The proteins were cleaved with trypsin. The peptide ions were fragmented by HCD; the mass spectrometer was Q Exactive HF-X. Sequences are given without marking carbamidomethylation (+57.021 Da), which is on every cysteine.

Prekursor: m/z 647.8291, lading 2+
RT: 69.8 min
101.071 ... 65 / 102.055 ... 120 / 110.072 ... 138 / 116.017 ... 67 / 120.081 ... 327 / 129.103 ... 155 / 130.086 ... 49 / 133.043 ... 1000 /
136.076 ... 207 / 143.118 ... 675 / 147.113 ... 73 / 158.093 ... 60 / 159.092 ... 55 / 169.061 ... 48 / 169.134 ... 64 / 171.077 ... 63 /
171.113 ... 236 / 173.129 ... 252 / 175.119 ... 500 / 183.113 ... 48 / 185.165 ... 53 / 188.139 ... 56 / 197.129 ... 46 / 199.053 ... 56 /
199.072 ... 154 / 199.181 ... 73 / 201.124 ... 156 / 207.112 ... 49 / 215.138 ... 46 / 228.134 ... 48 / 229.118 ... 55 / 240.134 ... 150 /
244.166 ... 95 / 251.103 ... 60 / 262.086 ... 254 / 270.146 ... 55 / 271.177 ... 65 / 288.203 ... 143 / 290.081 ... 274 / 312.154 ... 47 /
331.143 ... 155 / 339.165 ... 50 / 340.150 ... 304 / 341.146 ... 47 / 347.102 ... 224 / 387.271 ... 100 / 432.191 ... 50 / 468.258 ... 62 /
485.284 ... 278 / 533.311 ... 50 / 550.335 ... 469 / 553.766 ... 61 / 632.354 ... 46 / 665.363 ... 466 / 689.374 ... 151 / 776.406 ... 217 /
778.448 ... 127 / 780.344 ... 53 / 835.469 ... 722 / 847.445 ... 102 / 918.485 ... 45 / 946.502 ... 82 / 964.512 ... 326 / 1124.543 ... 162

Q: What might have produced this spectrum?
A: {"GLCEGIDYVLR": "99%"}

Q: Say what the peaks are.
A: immonium C(cam) (133.043) | y7 (835.469) | a2 (143.118) | y1 (175.119) | y4 (550.335) | y5 (665.363) | y8 (964.512) | int(CE) (290.081) | int(CE-CO) (262.086) | b2 (171.113) | int(CEG) (347.102) | immonium Y (136.076) | y9 (1124.543) | int(ID-CO) (201.124) | b3 (331.143) | y2 (288.203) | y6 (778.448) | immonium E (102.055) | y3 (387.271) | y8-H2O (946.502) | y2-NH3 (271.177) | y9-H2O++ (553.766) | y1-NH3 (158.093) | int(ID) (229.118) | y4-NH3 (533.311)

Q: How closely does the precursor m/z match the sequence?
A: The calculated m/z comes out at 647.8266, for an error of +3.8 ppm.

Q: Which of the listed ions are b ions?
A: b2 and b3.

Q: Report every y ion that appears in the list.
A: y1, y2, y3, y4, y5, y6, y7, y8 and y9.

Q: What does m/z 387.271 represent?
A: The identity of the m/z 387.271 peak is y3: the last 3 residues (VLR), charge 1+.